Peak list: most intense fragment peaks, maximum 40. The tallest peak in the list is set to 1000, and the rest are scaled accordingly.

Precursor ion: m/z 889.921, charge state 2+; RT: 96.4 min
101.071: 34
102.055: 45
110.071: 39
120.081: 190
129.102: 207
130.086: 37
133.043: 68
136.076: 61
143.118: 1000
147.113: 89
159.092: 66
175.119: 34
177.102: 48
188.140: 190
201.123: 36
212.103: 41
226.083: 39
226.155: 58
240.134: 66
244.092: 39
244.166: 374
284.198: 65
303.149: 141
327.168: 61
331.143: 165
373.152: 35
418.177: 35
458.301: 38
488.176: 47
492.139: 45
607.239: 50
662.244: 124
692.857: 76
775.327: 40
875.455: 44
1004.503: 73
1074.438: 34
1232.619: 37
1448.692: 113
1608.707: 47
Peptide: (cam)-IC(cam)SEDIEC(cam)SGLTIPK
Confidence: 90%
Mods: carbamidomethylation on the N-terminus, carbamidomethylation on C2 and carbamidomethylation on C8; Elemental formula: C73H123N19O28S2; Monoisotopic mass: 1777.8226 Da; Bonds covered: 10 of 14; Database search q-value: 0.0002; Organism: Homo sapiens; Measured neutral mass: 1777.827 Da; Residues the ladder does not order: C8-L11, T12-I13
Identified fragments:
101.071: 34 ?
102.055: 45 Imm-E
110.071: 39 ?
120.081: 190 ?
129.102: 207 y1-18
130.086: 37 y1-17
133.043: 68 Imm-C(cam)
136.076: 61 ?
143.118: 1000 a1
147.113: 89 y1
159.092: 66 ?
175.119: 34 ?
177.102: 48 ?
188.140: 190 ?
201.123: 36 ?
212.103: 41 ?
226.083: 39 ?
226.155: 58 y2-18
240.134: 66 ?
244.092: 39 ?
244.166: 374 y2
284.198: 65 ?
303.149: 141 a2
327.168: 61 ?
331.143: 165 b2
373.152: 35 ?
418.177: 35 b3
458.301: 38 y4
488.176: 47 ?
492.139: 45 internal-C(cam)SED
607.239: 50 ?
662.244: 124 b5
692.857: 76 ?
775.327: 40 b6
875.455: 44 y8
1004.503: 73 y9
1074.438: 34 ?
1232.619: 37 y11
1448.692: 113 y13
1608.707: 47 y14

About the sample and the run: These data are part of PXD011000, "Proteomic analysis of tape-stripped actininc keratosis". Organism(s): Homo sapiens. The sample: material: skin stratum corneum (tape strip); clinical group: actinic keratosis lesion. enzyme=trypsin. Setup: Q Exactive, HCD.